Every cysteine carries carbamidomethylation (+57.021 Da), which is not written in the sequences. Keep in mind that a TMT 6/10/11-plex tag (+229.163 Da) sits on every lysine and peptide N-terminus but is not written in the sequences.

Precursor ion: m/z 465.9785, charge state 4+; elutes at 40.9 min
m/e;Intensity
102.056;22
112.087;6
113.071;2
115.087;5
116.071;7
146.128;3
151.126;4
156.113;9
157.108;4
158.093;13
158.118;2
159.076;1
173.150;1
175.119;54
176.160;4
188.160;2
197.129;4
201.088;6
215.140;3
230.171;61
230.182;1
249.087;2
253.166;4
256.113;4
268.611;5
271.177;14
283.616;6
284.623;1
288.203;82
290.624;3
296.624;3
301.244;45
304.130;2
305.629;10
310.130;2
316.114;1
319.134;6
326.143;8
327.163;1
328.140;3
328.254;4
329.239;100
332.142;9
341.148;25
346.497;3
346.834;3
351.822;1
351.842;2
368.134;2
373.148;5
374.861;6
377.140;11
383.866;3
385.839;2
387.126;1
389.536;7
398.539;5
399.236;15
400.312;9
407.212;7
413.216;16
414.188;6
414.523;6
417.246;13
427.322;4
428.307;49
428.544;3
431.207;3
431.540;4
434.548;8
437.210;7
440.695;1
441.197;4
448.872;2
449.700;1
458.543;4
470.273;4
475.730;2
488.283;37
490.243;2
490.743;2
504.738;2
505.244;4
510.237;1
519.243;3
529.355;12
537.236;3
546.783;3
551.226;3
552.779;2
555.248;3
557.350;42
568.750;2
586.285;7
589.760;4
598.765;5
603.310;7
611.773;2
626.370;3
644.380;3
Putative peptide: VVESM[Oxidation]QSTLDAEIR with a calcium ion in place of two protons (+37.947 Da) (unlocalised) - 0.90
Interpreted peaks: 329.239 b1+ | 288.203 y2+ | 230.171 intact tag | 175.119 y1+ | 428.307 b2+ | 301.244 a1+ | 557.350 b3+ | 488.283 y4+ | 102.056 Imm-E | 399.236 y3-H2O+ | 271.177 y2-NH3+ | 158.093 y1-NH3+ | 417.246 y3+ | 529.355 a3+ | 400.312 a2+ | 112.087 Imm-R-NH3 | 201.088 AE internal | 197.129 TL-H2O internal | 470.273 y4-H2O+ | 157.108 y1-H2O+ | 215.140 TL internal | 644.380 b4+ | 626.370 b4-H2O+

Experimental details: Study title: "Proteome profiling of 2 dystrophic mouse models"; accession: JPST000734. The sample analysed here came from Mus musculus. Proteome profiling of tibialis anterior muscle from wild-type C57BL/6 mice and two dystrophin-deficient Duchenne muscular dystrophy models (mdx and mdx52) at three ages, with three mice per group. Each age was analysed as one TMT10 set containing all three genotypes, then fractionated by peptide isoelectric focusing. Sample details: strain: C57BL/6 background; material: tibialis anterior muscle; health: mixed: healthy and Duchenne muscular dystrophy models; time: 16 weeks of age; multiplexed genotypes: wild type, mdx, mdx52 (3 mice each); fraction: IEF fraction 29. Enzyme: trypsin. Spectra were acquired by HCD fragmentation; the instrument was Q Exactive.